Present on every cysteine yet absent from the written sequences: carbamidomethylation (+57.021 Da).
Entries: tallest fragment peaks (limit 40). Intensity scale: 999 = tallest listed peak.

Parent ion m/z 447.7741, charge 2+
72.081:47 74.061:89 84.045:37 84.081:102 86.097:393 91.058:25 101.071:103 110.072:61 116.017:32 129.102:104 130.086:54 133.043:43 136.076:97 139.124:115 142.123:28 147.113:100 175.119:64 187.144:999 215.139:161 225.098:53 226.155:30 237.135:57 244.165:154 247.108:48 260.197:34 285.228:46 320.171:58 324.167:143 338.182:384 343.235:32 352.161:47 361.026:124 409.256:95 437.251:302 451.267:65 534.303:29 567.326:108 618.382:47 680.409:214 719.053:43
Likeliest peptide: TIISHVPK [0.99]
Modified residues: none
Precursor error: +0.2 ppm
Intensity explained: 78%
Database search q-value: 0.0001
Marked peaks:
72.081	Imm-V
74.061	a1
84.081	Imm-K-NH3
86.097	Imm-L/I
110.072	Imm-H
129.102	y1-H2O
130.086	y1-NH3
147.113	y1
187.144	a2
215.139	b2
225.098	internal SH
226.155	y2-H2O
237.135	internal HV
244.165	y2
320.171	internal ISH-H2O
324.167	internal SHV
338.182	internal ISH
343.235	y3
437.251	internal ISHV
451.267	internal IISH
534.303	b5-H2O
567.326	y5
680.409	y6

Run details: The sample derives from Schistosoma mansoni. Recorded for this sample: material: esophageal fragment; time: adult, 45 days after mouse infection. The protease here was trypsin.